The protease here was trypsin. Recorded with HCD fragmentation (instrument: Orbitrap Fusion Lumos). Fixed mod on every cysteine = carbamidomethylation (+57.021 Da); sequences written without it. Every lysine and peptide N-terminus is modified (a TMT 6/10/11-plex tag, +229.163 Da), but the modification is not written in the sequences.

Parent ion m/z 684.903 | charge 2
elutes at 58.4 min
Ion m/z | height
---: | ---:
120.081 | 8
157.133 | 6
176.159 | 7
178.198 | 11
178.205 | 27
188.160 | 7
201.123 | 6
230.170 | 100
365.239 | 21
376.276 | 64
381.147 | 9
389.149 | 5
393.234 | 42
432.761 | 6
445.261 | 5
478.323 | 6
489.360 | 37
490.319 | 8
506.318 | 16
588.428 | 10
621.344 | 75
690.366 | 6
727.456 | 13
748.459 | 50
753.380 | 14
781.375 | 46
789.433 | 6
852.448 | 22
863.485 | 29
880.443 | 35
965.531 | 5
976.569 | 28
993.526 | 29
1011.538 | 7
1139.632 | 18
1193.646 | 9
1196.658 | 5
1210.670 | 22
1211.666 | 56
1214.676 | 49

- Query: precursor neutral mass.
  Mass (neutral) 1367.791 Da, computed as (m/z − 1.00728) × 2.

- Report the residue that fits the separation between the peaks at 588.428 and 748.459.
  With a residue mass of 160.031, cysteine (C) with carbamidomethylation matches the gap of 160.031.

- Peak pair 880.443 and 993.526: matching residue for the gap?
  The residue matching the gap of 113.083 is leucine or isoleucine (L/I), residue mass 113.084.

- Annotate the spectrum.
  - y1, 376.28
- y2, 489.36
- y3, 588.43
- y4, 748.46
- y5, 863.49
- y6, 976.57
- b1, 393.23
- b2, 506.32
- b3, 621.34
- b4, 781.38
- b5, 880.44
- b6, 993.53
- a1, 365.24
- a2, 478.32
- a4, 753.38
- a5, 852.45
- a6, 965.53
- LDC internal, 389.15
- cleaved tag, 230.17

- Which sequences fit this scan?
  YLDCVIK
Est. probability: 0.99

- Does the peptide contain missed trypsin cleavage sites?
  No site was missed.

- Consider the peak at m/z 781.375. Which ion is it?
  m/z 781.375: b4, the first 4 residues (YLDC), charge 1+.